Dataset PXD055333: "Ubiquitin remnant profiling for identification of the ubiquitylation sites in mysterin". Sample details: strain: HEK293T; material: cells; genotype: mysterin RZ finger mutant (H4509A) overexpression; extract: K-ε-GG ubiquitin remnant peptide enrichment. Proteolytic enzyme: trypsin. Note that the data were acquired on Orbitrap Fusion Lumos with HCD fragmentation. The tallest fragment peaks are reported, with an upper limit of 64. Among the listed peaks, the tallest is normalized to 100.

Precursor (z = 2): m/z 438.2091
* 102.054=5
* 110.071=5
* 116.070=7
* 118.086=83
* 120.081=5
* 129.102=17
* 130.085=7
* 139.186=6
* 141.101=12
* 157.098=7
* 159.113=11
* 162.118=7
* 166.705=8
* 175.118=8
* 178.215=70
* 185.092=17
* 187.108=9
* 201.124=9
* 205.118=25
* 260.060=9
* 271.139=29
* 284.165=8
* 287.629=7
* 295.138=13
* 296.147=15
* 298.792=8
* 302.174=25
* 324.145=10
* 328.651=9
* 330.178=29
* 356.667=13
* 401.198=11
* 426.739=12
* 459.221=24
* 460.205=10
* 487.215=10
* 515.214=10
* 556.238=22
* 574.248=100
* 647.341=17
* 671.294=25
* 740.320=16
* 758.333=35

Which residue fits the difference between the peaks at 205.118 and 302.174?
Peak-to-peak difference 97.056; matches proline (P), residue mass 97.053.

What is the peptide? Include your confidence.
SK(+114.04)EDPSV
Conf.: 98%
Next best: -

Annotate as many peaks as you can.
102.054 [E immonium] | 118.086 [y1] | 157.098 [internal-PS-CO] | 185.092 [internal-PS] | 187.108 [y2-H2O] | 205.118 [y2] | 284.165 [y3-H2O] | 287.629 [b4++] | 302.174 [y3] | 330.178 [b2] | 459.221 [b3] | 487.215 [internal-K(+114.04)ED] | 556.238 [b4-H2O] | 574.248 [b4] | 671.294 [b5] | 740.320 [b6-H2O] | 758.333 [b6]

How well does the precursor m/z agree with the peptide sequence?
The m/z should be 438.2089 in theory, so the error is +0.5 ppm.

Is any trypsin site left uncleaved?
Missed cleavages: none.

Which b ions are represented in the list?
b2, b3, b4, b5 and b6.